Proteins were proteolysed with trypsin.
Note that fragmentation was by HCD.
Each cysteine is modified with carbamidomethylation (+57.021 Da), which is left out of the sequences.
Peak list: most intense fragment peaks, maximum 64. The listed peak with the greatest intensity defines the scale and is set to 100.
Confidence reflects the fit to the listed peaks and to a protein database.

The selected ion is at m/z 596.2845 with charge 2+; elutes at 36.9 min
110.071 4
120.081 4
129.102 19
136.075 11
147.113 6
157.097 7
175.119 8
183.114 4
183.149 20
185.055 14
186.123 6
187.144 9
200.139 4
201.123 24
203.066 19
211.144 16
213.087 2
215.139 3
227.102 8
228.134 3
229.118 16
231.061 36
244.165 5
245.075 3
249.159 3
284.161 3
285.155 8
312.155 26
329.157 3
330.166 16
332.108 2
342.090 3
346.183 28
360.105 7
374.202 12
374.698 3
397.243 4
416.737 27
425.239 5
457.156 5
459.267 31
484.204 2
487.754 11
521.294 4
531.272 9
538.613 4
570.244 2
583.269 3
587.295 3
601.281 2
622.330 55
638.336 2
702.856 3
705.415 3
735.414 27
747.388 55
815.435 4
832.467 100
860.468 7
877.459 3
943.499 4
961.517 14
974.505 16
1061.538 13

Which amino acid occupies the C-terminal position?
Arginine (R).

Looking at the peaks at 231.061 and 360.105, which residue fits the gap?
Observed 129.044, residue mass 129.043, matched to glutamate (E).

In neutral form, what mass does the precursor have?
By the relation M = (m/z − 1.00728) × 2, M is 1190.554 Da.

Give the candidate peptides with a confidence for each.
DDEPLYIGNR
Chance of being right: 99%

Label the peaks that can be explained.
175.119: y1
346.183: y3
459.267: y4
622.330: y5
735.414: y6
832.467: y7
416.737: y7 2+
961.517: y8
231.061: b2
360.105: b3
457.156: b4
570.244: b5
329.157: y3-NH3
815.435: y7-NH3
943.499: y8-H2O
342.090: b3-H2O
203.066: a2
332.108: a3
183.149: internal PL-CO
211.144: internal PL
227.102: internal EP
245.075: internal DE
285.155: internal IGN
136.075: immonium Y
Probably mixed in: DLTIPESSTVK/2 at m/z 595.32, with y1 147.113, b2 229.118, b3 330.166, y5 521.294, y7 747.388, y8 860.468